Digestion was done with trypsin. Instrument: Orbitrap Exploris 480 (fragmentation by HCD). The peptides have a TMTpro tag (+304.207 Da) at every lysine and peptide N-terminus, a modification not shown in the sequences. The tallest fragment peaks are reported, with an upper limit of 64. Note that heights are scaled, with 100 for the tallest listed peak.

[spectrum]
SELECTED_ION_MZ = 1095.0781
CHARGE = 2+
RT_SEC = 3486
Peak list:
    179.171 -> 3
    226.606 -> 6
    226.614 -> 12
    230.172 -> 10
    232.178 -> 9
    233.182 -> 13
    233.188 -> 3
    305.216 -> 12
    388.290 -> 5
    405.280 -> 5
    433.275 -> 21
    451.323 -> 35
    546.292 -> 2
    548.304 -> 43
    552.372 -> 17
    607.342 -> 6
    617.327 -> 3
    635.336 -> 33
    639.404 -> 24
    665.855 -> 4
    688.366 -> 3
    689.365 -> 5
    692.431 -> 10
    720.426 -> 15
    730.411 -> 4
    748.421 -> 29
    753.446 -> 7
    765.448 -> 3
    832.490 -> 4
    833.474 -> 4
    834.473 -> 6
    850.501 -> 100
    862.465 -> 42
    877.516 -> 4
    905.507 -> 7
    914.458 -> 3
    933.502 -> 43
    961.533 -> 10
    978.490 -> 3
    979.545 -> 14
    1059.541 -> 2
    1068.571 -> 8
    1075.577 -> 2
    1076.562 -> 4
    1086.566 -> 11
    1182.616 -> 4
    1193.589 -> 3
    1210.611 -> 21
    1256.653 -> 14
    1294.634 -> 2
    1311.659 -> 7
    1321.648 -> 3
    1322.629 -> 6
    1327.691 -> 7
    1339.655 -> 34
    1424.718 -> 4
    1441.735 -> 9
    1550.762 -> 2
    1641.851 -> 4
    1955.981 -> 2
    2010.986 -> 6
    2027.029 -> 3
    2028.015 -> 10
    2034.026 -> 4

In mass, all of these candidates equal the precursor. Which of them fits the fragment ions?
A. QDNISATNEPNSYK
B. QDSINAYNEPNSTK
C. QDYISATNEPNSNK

Choice B (QDSINAYNEPNSTK). In terms of matched b and y ions, the counts are 8 for A, 19 for B and 4 for C.

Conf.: 99%
Fragment assignments: {"y_5": 850.501, "b_2": 548.304, "b_6": 933.502, "b_5": 862.465, "y_1": 451.323, "b_9": 1339.655, "b_3": 635.336, "b_4": 748.421, "y_3": 639.404, "b_1": 433.275, "b_8": 1210.611, "y_2": 552.372, "a_4": 720.426, "y_6": 979.545, "y_8": 1256.653, "cleaved tag": 305.216, "precursor-NH3(2+)": 1086.566, "y_6-H2O": 961.533, "y_10": 1441.735, "a_9": 1311.659, "y_4": 753.446, "a_6": 905.507, "y_9": 1327.691, "b_9-NH3": 1322.629, "a_3": 607.342, "a_5": 834.473, "a_1": 405.280, "y_5-NH3": 833.474, "b_4-H2O": 730.411, "y_12": 1641.851, "y_7-NH3": 1076.562, "y_5-H2O": 832.490, "y_10-NH3": 1424.718, "a_8": 1182.616, "b_8-NH3": 1193.589, "b_3-H2O": 617.327, "b_9-H2O": 1321.648, "b_11": 1550.762, "y_7-H2O": 1075.577}